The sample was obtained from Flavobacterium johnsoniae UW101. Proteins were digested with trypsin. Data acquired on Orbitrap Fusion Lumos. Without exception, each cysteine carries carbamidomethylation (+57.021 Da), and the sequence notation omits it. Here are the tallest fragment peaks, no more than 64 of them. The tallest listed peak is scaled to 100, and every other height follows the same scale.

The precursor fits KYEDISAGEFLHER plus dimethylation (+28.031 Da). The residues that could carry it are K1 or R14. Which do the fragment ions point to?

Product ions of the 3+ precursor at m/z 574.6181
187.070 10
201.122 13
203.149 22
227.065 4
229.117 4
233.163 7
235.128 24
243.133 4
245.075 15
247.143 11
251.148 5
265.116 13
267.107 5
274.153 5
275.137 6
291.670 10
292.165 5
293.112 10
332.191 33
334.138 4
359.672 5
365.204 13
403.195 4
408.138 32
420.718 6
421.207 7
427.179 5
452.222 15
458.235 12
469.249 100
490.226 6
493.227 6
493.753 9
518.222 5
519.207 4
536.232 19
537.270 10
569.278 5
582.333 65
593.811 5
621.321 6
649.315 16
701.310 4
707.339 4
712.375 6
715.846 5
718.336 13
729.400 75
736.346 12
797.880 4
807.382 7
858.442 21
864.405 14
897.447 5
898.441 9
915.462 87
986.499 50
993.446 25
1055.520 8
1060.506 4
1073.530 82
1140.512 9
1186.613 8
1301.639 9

Site: R14. Peptide: KYEDISAGEFLHER[+28.0313]. The ion evidence from y3 at 469.249, y7 at 915.462 and y9 at 1073.530 matches a modified R14 and not a modification on K1.

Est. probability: 0.90
Peaks accounted for: 203.149 is y1 +R[+28.0313], 332.191 is y2 +E, 469.249 is y3 +H, 235.128 is y3++, 582.333 is y4 +L, 291.670 is y4++, 729.400 is y5 +F, 365.204 is y5++, 858.442 is y6 +E, 915.462 is y7 +G, 458.235 is y7++, 986.499 is y8 +A, 493.753 is y8++, 1073.530 is y9 +S, 537.270 is y9++, 1186.613 is y10 +I, 593.811 is y10++, 1301.639 is y11 +D, 715.846 is y12++ +E, 292.165 is b2 +KY, 421.207 is b3 +E, 536.232 is b4 +D, 649.315 is b5 +I, 736.346 is b6 +S, 807.382 is b7 +A, 864.405 is b8 +G, 993.446 is b9 +E, 1140.512 is b10 +F, 452.222 is y3-NH3, 712.375 is y5-NH3, 420.718 is y6-H2O++, 897.447 is y7-H2O, 898.441 is y7-NH3, 1055.520 is y9-H2O, 274.153 is b2-H2O, 275.137 is b2-NH3, 403.195 is b3-H2O, 518.222 is b4-H2O, 519.207 is b4-NH3, 718.336 is b6-H2O, 359.672 is b6-H2O++, 621.321 is a5, 187.070 is int GE, 201.122 is int IS, 227.065 is int ED-H2O, 229.117 is int DI, 245.075 is int ED, 251.148 is int LH, 265.116 is int YE-CO, 267.107 is int HE, 293.112 is int YE, 334.138 is int GEF, 408.138 is int YED